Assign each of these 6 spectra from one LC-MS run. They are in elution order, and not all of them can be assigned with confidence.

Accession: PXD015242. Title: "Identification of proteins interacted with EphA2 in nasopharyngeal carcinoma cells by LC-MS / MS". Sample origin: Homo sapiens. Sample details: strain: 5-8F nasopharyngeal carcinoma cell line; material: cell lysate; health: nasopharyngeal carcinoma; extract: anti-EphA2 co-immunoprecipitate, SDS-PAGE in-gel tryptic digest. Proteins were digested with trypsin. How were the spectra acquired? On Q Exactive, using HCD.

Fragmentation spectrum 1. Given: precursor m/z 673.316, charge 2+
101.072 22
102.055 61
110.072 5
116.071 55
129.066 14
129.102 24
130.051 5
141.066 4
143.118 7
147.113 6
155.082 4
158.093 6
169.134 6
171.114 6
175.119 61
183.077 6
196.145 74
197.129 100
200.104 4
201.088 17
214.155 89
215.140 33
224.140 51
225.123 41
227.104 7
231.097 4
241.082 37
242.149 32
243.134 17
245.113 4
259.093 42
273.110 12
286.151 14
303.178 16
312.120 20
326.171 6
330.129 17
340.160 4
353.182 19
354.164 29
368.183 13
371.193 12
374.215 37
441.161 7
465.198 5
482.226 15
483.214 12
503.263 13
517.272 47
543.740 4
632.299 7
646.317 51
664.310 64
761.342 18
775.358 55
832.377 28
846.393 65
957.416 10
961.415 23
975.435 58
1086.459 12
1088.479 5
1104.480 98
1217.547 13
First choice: QLEEAEEE[Methyl]AQR
Match probability: 65%
Could also be: QLEEAEE[Methyl]EAQR (prob. 20%)
These differ only in where the modification sits.
Matched peaks, taking the likeliest candidate:
1104.480 → y9
214.155 → a2
846.393 → y7
664.310 → parent-H2O 2+
175.119 → y1
102.055 → immonium E
975.435 → y8
775.358 → y6
224.140 → b2-H2O
646.317 → y5
517.272 → y4
259.093 → int EE
225.123 → b2-NH3
241.082 → int EE-H2O
374.215 → y3
215.140 → int LE-CO
242.149 → b2
354.164 → b3-NH3
101.072 → a1
312.120 → int EEA-H2O
353.182 → b3-H2O
330.129 → int EEA
243.134 → int LE
201.088 → int EA
303.178 → y2
482.226 → b4-H2O
286.151 → y2-NH3
1217.547 → y10
1086.459 → y9-H2O
371.193 → b3
273.110 → int EE[Methyl]
483.214 → b4-NH3
957.416 → y8-H2O
158.093 → y1-NH3
183.077 → int EA-H2O
231.097 → int EE-CO
245.113 → int EE[Methyl]-CO
200.104 → int AQ
543.740 → y9-H2O 2+

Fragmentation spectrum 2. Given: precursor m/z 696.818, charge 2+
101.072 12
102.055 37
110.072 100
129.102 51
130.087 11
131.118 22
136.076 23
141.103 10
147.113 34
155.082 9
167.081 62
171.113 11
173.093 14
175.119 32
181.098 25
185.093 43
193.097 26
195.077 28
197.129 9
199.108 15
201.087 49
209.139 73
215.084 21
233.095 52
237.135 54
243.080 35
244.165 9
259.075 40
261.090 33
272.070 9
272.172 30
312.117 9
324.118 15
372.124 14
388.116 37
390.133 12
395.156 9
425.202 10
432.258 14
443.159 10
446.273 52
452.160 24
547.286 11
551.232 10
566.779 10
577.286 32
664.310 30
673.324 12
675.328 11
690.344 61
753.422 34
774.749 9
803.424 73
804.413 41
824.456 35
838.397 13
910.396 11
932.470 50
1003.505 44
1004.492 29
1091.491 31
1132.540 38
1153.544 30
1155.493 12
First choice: EMEAELE[Methyl]DERK
Match probability: 65%
Could also be: EMEAELEDE[Methyl]RK (prob. 15%)
These differ only in where the modification sits.
Matched peaks, taking the likeliest candidate:
803.424 → y6
690.344 → y5
233.095 → a2
129.102 → y1-H2O
932.470 → y7
1003.505 → y8
1132.540 → y9
102.055 → a1
243.080 → b2-H2O
147.113 → y1
261.090 → b2
432.258 → y3
372.124 → b3-H2O
390.133 → b3
673.324 → y5-NH3
547.286 → y4
130.087 → y1-NH3
443.159 → b4-H2O
566.779 → y9 2+

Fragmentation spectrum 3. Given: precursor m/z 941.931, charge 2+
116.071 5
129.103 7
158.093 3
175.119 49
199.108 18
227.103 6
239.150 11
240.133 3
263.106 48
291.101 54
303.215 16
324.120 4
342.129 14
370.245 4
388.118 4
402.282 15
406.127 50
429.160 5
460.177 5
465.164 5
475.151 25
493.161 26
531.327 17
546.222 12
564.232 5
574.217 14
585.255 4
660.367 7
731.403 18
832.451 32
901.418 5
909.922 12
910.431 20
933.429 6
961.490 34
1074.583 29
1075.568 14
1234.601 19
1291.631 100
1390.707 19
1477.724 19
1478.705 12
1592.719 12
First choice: M[Oxidation]E[Methyl]DSVGC[Carbamidomethyl]LETAEEVKR
Match probability: 90%
Matched peaks:
1291.631 → y11
291.101 → b2
406.127 → b3
175.119 → y1
263.106 → a2
961.490 → y8
832.451 → y7
1074.583 → y9
493.161 → b4
475.151 → b4-H2O
1477.724 → y13
1390.707 → y12
1234.601 → y10
731.403 → y6
531.327 → y4
303.215 → y2
402.282 → y3
342.129 → b3-CH4SO
574.217 → b5-H2O
660.367 → y5
933.429 → parent-NH3 2+
227.103 → b2-CH4SO
429.160 → b4-CH4SO
465.164 → a4
388.118 → b3-H2O
585.255 → b6-CH4SO
158.093 → y1-NH3

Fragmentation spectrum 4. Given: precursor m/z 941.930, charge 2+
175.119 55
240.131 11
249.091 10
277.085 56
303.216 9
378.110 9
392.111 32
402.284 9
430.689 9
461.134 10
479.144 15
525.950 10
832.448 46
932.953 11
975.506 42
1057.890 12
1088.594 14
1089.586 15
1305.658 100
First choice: M[Oxidation]EDSVGC[Carbamidomethyl]LE[Methyl]TAEEVKR
Match probability: 85%
Matched peaks:
1305.658 → y11
277.085 → b2
175.119 → y1
832.448 → y7
975.506 → y8
392.111 → b3
479.144 → b4
1088.594 → y9
249.091 → a2
461.134 → b4-H2O
303.216 → y2
402.284 → y3

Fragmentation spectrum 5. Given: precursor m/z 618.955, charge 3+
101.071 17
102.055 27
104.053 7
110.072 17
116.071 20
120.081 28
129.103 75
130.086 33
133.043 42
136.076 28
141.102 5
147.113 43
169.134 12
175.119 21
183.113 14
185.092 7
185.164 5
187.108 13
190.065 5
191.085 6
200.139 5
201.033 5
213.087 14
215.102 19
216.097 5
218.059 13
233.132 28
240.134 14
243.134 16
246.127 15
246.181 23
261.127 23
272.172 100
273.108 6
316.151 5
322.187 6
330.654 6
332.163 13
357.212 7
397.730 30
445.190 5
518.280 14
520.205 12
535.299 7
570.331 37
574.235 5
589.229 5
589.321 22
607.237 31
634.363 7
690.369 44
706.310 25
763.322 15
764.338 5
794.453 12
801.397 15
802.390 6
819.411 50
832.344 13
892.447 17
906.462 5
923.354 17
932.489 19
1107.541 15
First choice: KM[Oxidation]EDSVGC[Carbamidomethyl]LETAE[Methyl]EVK
Match probability: 80%
Could also be: KM[Oxidation]EDSVGC[Carbamidomethyl]LETAEE[Methyl]VK (prob. 10%)
These differ only in where the modification sits.
Matched peaks, taking the likeliest candidate:
129.103 → y1-H2O
819.411 → y7
690.369 → y6
147.113 → y1
133.043 → immonium C(cam)
130.086 → y1-NH3
607.237 → b5
102.055 → immonium E
706.310 → b6
246.181 → y2
589.321 → y5
932.489 → y8
923.354 → b8
801.397 → y7-H2O
763.322 → b7
518.280 → y4
520.205 → b4
104.053 → immonium M
357.212 → y3-H2O
802.390 → y7-NH3
445.190 → int ETAE[Methyl]
316.151 → int TAE[Methyl]
574.235 → b10-H2O 2+
589.229 → b5-H2O

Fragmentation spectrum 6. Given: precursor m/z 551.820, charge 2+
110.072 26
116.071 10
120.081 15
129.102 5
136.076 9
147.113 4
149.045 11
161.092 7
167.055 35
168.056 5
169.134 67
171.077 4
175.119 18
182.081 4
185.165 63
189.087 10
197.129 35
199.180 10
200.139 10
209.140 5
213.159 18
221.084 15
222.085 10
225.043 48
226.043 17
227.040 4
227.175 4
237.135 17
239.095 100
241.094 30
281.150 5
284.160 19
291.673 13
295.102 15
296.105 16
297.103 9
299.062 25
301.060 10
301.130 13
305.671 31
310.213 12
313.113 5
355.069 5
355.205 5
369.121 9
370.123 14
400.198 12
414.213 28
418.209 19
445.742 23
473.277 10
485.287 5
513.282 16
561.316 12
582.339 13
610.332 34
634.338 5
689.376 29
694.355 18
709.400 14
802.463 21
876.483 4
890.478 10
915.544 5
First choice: LVPVLYHVY
Match probability: 85%
Matched peaks:
185.165 → a2
110.072 → immonium H
445.742 → y7 2+
418.209 → y3
213.159 → b2
694.355 → y5
400.198 → y3-H2O
310.213 → b3
890.478 → y7
136.076 → immonium Y
281.150 → y2
182.081 → y1